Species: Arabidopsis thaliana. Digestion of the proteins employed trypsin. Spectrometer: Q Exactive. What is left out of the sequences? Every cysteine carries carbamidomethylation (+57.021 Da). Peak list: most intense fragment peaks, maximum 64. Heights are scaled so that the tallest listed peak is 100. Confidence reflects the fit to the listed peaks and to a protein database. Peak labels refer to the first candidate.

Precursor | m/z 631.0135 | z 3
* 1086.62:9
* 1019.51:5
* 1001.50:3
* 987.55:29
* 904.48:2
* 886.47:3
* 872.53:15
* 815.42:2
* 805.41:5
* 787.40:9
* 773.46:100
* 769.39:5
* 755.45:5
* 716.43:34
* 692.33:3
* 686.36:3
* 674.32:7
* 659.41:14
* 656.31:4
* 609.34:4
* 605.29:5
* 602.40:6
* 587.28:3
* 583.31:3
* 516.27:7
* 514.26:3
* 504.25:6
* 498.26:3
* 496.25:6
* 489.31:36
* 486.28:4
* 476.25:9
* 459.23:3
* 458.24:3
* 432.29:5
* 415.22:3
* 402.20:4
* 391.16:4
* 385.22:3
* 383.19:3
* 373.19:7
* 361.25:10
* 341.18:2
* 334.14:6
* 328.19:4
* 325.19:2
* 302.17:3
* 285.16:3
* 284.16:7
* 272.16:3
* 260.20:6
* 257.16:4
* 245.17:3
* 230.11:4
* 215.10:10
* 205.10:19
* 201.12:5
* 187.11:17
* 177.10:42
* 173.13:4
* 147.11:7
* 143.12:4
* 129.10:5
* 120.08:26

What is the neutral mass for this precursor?
1890.019 Da = 3 × (m/z − 1.00728).

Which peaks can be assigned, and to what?
120.08: imm F | 129.10: y1-H2O+ | 147.11: y1+ | 173.13: internal SL-CO | 177.10: a2+ | 187.11: internal VD-CO | 201.12: internal SL | 205.10: b2+ | 215.10: internal VD | 230.11: internal GAT | 260.20: y2+ | 272.16: internal GLT | 284.16: internal LTS-H2O | 302.17: internal LTS | 328.19: internal LVD | 334.14: b3+ | 361.25: y3+ | 391.16: b4+ | 415.22: internal SLVD | 432.29: y4+ | 476.25: a5+ | 489.31: y5+ | 504.25: b5+ | 587.28: b6-H2O+ | 602.40: y6+ | 605.29: b6+ | 659.41: y7+ | 674.32: b7-H2O+ | 692.33: b7+ | 716.43: y8+ | 755.45: y9-H2O+ | 773.46: y9+ | 787.40: b8-H2O+ | 805.41: b8+ | 872.53: y10+ | 886.47: b9-H2O+ | 904.48: b9+ | 987.55: y11+ | 1001.50: b10-H2O+ | 1019.51: b10+ | 1086.62: y12+

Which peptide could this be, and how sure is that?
{"GFEGLTSLVDVGGGIGATLK": "99%"}

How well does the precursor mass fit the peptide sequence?
Calculated m/z: 631.0106; error: +4.7 ppm.